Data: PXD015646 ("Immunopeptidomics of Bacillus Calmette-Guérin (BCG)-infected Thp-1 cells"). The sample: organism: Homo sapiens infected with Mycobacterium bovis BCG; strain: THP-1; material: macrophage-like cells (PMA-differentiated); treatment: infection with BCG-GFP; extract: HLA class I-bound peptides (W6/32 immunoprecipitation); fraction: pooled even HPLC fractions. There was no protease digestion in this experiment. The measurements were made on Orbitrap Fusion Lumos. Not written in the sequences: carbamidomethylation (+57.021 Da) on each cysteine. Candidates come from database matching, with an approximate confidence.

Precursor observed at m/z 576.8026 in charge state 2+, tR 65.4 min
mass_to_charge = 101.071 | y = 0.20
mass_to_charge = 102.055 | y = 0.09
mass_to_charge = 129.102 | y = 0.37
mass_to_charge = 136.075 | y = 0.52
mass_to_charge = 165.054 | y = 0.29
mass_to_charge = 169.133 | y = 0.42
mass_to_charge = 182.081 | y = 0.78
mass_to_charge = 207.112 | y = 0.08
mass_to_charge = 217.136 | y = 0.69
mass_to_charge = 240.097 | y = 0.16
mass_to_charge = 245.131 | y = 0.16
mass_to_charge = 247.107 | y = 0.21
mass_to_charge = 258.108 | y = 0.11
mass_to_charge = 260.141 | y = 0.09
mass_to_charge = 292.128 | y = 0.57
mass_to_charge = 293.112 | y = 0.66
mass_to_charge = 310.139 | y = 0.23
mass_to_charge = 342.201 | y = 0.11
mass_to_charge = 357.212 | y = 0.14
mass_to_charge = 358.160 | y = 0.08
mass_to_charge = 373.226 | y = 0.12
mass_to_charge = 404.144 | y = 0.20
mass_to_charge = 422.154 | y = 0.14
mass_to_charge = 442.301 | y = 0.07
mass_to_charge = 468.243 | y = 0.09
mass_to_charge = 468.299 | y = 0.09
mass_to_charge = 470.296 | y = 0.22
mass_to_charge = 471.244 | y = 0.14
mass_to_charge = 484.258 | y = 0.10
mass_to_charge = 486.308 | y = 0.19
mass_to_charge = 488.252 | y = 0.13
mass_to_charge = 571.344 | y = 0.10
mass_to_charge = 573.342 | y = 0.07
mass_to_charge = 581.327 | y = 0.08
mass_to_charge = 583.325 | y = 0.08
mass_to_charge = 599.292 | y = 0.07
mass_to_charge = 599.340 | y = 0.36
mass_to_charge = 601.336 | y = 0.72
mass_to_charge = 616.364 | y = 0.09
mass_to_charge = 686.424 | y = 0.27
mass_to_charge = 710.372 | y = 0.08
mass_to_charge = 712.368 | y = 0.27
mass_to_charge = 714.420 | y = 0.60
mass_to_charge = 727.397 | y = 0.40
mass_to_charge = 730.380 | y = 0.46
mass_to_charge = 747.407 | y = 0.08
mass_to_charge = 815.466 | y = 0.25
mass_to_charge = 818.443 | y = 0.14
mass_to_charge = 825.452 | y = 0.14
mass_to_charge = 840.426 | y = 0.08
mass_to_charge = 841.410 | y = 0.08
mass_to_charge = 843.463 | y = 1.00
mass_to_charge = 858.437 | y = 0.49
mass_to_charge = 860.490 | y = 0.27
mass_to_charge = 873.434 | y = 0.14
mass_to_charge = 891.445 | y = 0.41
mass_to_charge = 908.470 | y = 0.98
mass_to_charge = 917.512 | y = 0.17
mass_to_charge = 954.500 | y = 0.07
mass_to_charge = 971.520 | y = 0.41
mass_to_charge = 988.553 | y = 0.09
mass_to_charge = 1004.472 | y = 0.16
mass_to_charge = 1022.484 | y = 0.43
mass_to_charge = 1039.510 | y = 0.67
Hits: {"IMKLDIEQY": "near certain"}
Modified residues: none | Mass error: +0.9 ppm | Explained intensity: 68% | Bond coverage: 8 of 8 | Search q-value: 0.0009 | Precursor neutral mass: 1151.591 Da | Stretches of unproven order: none
Peak annotations:
y1+ 182.081
y2+ 310.139
y7+ 908.470
y8+ 1039.510
b2+ 245.131
b3+ 373.226
b4+ 486.308
b5+ 601.336
b6+ 714.420
b7+ 843.463
b8+ 971.520
y2-H2O+ 292.128
y2-NH3+ 293.112
y3-NH3+ 422.154
y7-NH3+ 891.445
y8-NH3+ 1022.484
b4-H2O+ 468.299
b5-H2O+ 583.325
b7-H2O+ 825.452
b8-NH3+ 954.500
a2+ 217.136
a5+ 573.342
a6+ 686.424
a7+ 815.466
internal EQ-H2O 240.097
internal EQ 258.108
internal MK 260.141
internal LDI 342.201
internal KLD 357.212
internal DIE 358.160
internal KLDI 470.296
internal LDIE 471.244
internal MKLD 488.252
Imm-Q 101.071
Imm-E 102.055
Imm-Y 136.075